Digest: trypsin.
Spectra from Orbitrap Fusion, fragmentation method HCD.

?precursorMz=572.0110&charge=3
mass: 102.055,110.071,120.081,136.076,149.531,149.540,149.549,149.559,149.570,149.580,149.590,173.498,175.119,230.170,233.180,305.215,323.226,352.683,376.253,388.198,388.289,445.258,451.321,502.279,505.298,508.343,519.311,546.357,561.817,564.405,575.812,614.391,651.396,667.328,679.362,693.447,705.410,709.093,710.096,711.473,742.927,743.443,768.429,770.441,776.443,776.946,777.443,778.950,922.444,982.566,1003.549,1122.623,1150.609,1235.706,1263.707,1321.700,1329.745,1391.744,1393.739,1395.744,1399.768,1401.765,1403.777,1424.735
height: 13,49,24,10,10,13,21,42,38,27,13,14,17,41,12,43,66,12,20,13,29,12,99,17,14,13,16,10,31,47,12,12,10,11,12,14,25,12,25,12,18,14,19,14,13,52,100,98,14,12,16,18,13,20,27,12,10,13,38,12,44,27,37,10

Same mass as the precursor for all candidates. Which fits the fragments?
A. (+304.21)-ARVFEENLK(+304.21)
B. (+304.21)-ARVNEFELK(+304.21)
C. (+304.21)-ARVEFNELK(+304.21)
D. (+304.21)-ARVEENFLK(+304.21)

Select D ((+304.21)-ARVEENFLK(+304.21)). Count of matched b and y ions: 6 for A, 7 for B, 7 for C and 10 for D.

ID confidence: very strong
Peak labels:
y1 451.321
y2 564.405
intact tag 305.215
b8 1263.707
imm(F) 120.081
a8 1235.706
b1 376.253
a7 1122.623
b6++ 502.279
b6 1003.549
b4-NH3 743.443
b7 1150.609
imm(E) 102.055
b7++ 575.812
b3-NH3 614.391
y3 711.473
b5++ 445.258